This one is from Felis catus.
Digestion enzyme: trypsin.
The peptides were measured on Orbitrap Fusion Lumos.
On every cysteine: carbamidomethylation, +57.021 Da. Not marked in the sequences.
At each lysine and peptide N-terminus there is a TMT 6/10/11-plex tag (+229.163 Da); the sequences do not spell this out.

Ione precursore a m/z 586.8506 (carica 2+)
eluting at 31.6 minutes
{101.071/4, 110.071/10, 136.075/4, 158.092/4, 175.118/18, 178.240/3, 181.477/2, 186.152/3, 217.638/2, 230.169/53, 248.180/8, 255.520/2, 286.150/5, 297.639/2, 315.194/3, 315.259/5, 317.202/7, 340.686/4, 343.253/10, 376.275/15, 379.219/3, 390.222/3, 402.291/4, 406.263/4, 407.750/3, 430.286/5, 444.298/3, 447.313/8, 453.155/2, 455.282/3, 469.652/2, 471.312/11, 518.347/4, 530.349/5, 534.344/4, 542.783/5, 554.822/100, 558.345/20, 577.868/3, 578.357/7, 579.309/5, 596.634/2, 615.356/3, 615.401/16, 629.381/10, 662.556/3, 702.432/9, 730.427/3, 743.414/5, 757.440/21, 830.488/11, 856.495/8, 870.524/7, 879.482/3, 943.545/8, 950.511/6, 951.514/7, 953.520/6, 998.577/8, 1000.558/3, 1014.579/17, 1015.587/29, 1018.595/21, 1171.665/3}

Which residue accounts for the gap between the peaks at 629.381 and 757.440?
Gap: 128.059 | Match: glutamine (Q) | Residue mass: 128.059

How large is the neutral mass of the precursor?
1171.687 Da, i.e. (m/z − 1.00728) × 2.

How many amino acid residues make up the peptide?
Number of residues: 8.

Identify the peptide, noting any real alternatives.
SLQAQLQR
Confidence in the match: very high

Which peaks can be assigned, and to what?
101.07	immonium Q
158.09	y1-NH3+
175.12	y1+
230.17	whole tag
286.15	y2-NH3+
317.20	b1+
402.29	a2+
430.29	b2+
530.35	a3+
558.35	b3+
615.36	y5+
629.38	b4+
743.41	y6+
757.44	b5+
856.50	y7+
870.52	b6+
998.58	b7+